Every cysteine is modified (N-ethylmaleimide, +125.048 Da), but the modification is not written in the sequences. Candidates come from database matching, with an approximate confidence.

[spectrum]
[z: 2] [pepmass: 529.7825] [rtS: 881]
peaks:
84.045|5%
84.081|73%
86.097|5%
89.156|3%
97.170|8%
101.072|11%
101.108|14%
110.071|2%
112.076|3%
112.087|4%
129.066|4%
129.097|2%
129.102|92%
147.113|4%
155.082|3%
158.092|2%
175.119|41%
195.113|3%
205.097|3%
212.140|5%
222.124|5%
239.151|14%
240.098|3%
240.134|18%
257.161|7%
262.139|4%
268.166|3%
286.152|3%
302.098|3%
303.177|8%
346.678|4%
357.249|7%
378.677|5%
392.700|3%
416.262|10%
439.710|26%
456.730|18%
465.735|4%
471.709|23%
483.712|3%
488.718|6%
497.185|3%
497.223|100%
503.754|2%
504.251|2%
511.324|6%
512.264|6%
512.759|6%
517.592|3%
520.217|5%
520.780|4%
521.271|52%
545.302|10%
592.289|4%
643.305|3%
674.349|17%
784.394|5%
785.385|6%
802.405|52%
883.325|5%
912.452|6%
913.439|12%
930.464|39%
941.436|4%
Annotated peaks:
175.119: y1
303.177: y2
416.262: y3
545.302: y4
674.349: y5
802.405: y6
930.464: y7
465.735: y7++
257.161: b2
643.305: b5
158.092: y1-NH3
286.152: y2-NH3
784.394: y6-H2O
785.385: y6-NH3
392.700: y6-H2O++
912.452: y7-H2O
913.439: y7-NH3
456.730: y7-H2O++
239.151: b2-H2O
240.134: b2-NH3
101.108: a1
520.780: precursor-H2O++
521.271: precursor-NH3++
84.045: immonium E-H2O
84.081: immonium K-NH3
86.097: immonium L/I
101.072: immonium Q
112.087: immonium R-NH3
Best match: KQQEELQR, probability 0.99
Molecular formula: C43H75N15O16
Error: -1.1 ppm
Bonds covered: 7 of 7
Protein match: Golgi microtubule-associated protein, isoform D (Gmap, A0A4D6K5M0)
Protein positions: 242-249
Neutral mass: 1057.550 Da

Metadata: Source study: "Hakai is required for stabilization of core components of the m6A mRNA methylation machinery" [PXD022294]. The origin of the sample is Drosophila melanogaster. The protease used was trypsin. Instrument: Q Exactive Plus (fragmentation by HCD).